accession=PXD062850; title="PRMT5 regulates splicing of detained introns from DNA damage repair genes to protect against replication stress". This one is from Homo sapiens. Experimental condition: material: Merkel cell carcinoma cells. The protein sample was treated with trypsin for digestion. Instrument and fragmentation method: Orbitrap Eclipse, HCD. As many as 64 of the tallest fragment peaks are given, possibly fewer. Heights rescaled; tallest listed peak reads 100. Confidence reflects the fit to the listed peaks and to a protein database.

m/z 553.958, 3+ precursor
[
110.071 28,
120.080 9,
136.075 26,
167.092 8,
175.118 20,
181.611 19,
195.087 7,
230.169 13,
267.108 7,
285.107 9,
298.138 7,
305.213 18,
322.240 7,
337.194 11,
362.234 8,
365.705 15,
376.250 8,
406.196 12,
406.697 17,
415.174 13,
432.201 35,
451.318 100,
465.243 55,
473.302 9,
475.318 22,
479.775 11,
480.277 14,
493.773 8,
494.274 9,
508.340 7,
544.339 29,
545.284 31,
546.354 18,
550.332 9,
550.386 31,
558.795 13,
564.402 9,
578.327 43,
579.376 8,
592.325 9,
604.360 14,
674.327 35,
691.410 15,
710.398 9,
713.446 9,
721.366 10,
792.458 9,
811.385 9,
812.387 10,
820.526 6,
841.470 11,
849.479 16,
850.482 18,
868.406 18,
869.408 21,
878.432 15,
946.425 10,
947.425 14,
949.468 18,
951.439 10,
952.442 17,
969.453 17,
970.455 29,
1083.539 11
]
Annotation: y1 +R 175.118; y3 +PC(cam) 432.201; y4 +L 545.284; y5 +E 674.327; y6 +H 811.385; y6²⁺ 406.196; y7 +G 868.406; y8 +T 969.453; b1 +(tmtpro)-C(cam) 465.243; b2 +I 578.327; b3 +L 691.410; b4 +T 792.458; b5 +G 849.479; b6²⁺ +H 493.773; y3-NH3 415.174; y8-H2O 951.439; a2 550.332; Imm-H 110.071; whole tag 305.213; b6²⁺ isotope 494.274
Candidate peptides:
1. (tmtpro)-C(cam)ILTGHELPC(cam)R: 0.99
Mods: a TMTpro tag on the N-terminus, carbamidomethylation on C1 and carbamidomethylation on C10; Chemical formula: C64[13C]7H119N19[15N]2O20S2; Matched intensity: 38%; Bond coverage: 9 of 10; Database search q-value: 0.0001; Protein match: Surfeit locus protein 2 (SURF2, Q15527); Location: 29-39; Observed mass: 1658.852 Da; Order taken from the database: P9-C10